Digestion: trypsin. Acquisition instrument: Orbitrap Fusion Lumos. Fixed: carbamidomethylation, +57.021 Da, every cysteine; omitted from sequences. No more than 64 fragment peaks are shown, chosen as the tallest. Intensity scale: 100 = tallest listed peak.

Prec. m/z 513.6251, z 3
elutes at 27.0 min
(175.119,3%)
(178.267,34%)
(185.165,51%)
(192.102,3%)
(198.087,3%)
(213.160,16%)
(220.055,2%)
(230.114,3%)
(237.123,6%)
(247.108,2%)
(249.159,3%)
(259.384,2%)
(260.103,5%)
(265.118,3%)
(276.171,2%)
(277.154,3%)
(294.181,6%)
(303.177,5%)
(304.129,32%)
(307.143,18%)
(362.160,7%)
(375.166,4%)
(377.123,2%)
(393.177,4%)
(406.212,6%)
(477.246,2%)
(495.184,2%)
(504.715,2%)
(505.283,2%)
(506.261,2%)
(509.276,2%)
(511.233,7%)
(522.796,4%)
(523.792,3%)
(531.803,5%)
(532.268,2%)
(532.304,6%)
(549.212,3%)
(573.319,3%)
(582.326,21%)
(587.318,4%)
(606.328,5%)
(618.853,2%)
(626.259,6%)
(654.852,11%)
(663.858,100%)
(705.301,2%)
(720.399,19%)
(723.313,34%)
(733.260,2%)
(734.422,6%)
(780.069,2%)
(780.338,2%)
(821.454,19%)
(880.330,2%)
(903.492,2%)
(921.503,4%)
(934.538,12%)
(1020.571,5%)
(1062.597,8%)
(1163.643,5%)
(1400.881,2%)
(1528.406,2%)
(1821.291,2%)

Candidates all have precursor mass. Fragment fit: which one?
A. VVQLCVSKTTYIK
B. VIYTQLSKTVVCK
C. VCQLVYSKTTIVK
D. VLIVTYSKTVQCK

The peptide is VIYTQLSKTVVCK (B). Tally of matched b and y ions: 1 for A, 14 for B, 2 for C and 4 for D.

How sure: 99%
Annotation:
307.143  y2
406.212  y3
505.283  y4
606.328  y5
734.422  y6
821.454  y7
934.538  y8
1062.597  y9
531.803  y9++
1163.643  y10
582.326  y10++
663.858  y11++
720.399  y12++
213.160  b2
522.796  y9-H2O++
573.319  y10-H2O++
654.852  y11-H2O++
587.318  b5-H2O
185.165  a2
230.114  int. TQ
237.123  int. YT-CO
247.108  int. YT-H2O
249.159  int. IY-CO
265.118  int. YT
277.154  int. IY
375.166  int. YTQ-H2O
393.177  int. YTQ
506.261  int. IYTQ
532.304  y9++ 13C